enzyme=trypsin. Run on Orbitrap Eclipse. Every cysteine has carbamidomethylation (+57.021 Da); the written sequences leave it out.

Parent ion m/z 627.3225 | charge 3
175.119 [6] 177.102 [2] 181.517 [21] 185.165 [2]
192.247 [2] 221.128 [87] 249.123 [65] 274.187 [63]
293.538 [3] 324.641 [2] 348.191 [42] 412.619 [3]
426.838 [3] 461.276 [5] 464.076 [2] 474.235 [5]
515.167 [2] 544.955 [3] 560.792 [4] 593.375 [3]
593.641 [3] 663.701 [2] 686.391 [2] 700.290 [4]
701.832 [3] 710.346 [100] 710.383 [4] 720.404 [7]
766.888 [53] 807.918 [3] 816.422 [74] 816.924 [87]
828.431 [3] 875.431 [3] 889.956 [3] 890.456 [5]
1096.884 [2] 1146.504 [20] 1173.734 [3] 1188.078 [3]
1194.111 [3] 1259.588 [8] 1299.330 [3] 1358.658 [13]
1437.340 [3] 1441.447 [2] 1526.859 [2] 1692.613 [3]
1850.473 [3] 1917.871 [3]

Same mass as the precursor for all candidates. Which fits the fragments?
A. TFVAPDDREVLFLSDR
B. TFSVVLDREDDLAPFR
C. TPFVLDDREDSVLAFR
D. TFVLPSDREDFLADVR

D, sequence TFVLPSDREDFLADVR. Matched fragment ions of the b and y series: 6 for A, 4 for B, 2 for C and 11 for D.

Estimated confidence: 99%
What each peak is: 710.346 y12^2 | 816.924 y14^2 13C | 221.128 a2 | 816.422 y14^2 | 249.123 b2 | 274.187 y2 | 766.888 y13^2 | 348.191 b3 | 720.404 y6 | 175.119 y1 | 890.456 y15^2 13C | 461.276 b4 | 700.290 int PSDRED | 560.792 y9^2 | 593.641 y15^3 | 889.956 y15^2 | 701.832 y12-17^2